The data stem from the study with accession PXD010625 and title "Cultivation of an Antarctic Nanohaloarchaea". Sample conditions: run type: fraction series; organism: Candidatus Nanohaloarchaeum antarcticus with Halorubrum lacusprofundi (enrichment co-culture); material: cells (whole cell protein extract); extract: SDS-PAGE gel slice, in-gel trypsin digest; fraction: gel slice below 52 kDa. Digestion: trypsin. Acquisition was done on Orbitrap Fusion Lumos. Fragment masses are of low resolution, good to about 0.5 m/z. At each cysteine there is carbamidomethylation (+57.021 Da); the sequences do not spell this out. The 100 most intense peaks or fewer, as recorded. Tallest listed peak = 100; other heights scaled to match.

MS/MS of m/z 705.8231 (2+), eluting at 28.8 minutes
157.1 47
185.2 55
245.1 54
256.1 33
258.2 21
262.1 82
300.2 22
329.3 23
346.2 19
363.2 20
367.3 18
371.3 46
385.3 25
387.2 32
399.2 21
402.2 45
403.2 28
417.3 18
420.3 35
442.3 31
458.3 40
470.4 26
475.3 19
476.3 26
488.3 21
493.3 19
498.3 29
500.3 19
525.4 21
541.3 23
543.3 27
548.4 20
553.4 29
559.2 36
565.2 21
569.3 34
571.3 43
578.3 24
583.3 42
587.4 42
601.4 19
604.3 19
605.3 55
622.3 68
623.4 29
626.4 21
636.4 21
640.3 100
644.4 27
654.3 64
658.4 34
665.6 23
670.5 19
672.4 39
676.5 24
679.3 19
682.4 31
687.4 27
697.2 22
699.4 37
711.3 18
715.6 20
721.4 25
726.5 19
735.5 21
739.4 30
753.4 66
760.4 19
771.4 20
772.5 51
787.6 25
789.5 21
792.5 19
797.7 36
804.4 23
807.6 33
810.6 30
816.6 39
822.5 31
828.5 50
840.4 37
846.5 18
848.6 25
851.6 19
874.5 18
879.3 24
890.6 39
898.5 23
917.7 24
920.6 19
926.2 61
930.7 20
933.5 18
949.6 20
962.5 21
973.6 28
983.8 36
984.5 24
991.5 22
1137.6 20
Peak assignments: y2 262.1; y3 363.2; y4 420.3; y5 583.3; y6 640.3; y7 739.4; y8 840.4; b2 185.2; b3 256.1; b4 371.3; b5 442.3; b6 571.3; b7 672.4; b8 771.4; b9 828.5; b10 991.5; y3-NH3 346.2; y5-H2O 565.2; y7-H2O 721.4; y11-H2O 1137.6; b7-H2O 654.3; b8-H2O 753.4; b10-H2O 973.6; a2 157.1; a6 543.3; a7 644.4
Hits:
1) ALADAETVGYGTNE 0.99
PTMs: none | Mass error: +0.4 ppm | Explained intensity: 34% | Measured neutral mass: 1409.632 Da